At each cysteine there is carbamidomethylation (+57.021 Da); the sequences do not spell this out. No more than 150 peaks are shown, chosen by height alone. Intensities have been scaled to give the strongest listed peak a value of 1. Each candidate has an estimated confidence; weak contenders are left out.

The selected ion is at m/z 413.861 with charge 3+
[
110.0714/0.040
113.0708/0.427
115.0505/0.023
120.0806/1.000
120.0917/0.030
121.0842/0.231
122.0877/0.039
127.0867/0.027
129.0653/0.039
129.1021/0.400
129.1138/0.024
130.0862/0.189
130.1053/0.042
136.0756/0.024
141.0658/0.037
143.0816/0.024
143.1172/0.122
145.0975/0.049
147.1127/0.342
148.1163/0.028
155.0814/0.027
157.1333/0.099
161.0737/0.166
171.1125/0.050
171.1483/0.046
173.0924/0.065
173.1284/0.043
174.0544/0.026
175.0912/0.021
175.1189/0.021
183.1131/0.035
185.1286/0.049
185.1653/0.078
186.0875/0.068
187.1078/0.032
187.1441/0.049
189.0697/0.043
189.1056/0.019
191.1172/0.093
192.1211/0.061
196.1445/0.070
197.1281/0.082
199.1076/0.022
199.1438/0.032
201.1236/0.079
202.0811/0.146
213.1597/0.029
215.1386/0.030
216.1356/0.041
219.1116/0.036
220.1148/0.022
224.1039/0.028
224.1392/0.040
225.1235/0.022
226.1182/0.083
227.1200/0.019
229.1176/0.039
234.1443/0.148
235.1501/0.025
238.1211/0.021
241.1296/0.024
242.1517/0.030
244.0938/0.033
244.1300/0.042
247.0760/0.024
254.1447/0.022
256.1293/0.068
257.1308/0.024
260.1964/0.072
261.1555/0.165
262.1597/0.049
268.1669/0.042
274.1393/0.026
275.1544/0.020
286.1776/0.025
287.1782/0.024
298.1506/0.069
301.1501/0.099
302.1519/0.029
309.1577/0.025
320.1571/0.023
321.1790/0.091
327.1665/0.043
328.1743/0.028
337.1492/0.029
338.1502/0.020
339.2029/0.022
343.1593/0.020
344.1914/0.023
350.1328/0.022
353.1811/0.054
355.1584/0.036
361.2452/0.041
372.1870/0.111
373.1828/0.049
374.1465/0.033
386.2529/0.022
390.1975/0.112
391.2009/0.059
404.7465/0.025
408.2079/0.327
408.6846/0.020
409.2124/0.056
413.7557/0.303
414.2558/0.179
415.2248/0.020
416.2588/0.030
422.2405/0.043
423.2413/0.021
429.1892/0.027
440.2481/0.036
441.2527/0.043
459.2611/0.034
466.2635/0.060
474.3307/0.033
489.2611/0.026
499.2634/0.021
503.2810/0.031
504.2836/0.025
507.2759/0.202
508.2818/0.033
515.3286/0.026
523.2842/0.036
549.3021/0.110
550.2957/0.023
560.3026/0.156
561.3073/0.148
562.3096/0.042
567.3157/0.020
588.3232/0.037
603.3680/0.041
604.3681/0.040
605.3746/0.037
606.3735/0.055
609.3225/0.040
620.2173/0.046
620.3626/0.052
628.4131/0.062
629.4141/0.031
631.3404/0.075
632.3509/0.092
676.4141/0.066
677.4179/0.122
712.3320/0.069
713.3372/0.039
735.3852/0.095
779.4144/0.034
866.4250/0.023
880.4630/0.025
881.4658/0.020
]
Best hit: GMGGAMDLVSSSK (very high, 99%)
Mods: none | Monoisotopic mass: 1238.5635 Da | Matched intensity: 27% | Backbone bonds with an ion: 9 of 12 | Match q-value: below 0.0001 | Protein's organism: Mus musculus | Residues whose order the peaks leave open: G1-M2, G3-A5
Peak labels:
m/z 147.1127: y1
m/z 234.1443: y2
m/z 321.1790: y3
m/z 408.2079: y4
m/z 507.2759: y5
m/z 254.1447: y5²⁺
m/z 620.3626: y6
m/z 735.3852: y7
m/z 866.4250: y8
m/z 189.0697: b2
m/z 374.1465: b5
m/z 620.2173: b7
m/z 129.1021: y1-H2O
m/z 130.0862: y1-NH3
m/z 216.1356: y2-H2O
m/z 390.1975: y4-H2O
m/z 489.2611: y5-H2O
m/z 161.0737: a2
m/z 186.0875: int. GGA
m/z 256.1293: int. VSS-H2O
m/z 274.1393: int. VSS
m/z 130.1053: y1-H2O M+1
m/z 148.1163: y1 M+1
m/z 235.1501: y2 M+1
m/z 257.1308: int. VSS-H2O M+1
m/z 391.2009: y4-H2O M+1
m/z 409.2124: y4 M+1
m/z 508.2818: y5 M+1
Likely co-fragmented peptide: LATATFAGIENK [z=3] - b2 185.1286, y2 261.1555, b3 286.1776, y4 503.2810, y5 560.3026, y6 631.3404

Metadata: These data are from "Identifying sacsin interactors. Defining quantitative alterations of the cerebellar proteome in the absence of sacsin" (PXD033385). The study covers Homo sapiens and Mus musculus. Conditions of this sample: strain: C57BL/6; material: cerebellum; genotype: wild type; extract: whole tissue lysate (8 M urea); method: Orbitrap Exploris 480. Peptides were produced with trypsin as the protease. Fragmentation was carried out by HCD.